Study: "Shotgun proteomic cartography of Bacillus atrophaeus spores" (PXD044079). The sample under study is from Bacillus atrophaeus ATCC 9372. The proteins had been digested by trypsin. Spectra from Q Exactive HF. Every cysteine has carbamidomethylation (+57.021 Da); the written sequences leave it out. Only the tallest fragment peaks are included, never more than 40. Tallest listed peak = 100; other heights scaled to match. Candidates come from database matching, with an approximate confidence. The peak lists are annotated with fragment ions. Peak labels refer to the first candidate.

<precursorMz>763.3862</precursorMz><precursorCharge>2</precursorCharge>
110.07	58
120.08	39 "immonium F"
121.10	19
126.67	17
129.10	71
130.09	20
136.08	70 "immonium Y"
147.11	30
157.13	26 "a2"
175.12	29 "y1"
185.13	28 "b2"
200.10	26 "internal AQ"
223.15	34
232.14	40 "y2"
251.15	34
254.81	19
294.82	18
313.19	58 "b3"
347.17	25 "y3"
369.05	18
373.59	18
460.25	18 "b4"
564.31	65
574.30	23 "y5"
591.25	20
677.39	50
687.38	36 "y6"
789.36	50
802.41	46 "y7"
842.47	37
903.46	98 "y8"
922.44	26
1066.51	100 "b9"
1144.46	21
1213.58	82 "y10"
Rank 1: IAQFYTDLNIDGR
Estimated confidence: firm
Runners-up: n/a
Molecular formula: C68H104N18O22
Intensity explained: 54%
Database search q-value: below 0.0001
Source protein: Probable DNA-directed RNA polymerase subunit delta (rpoE, A0ABM5M290)
Protein's organism: Bacillus atrophaeus
Order not fixed by the main ion series: I1-A2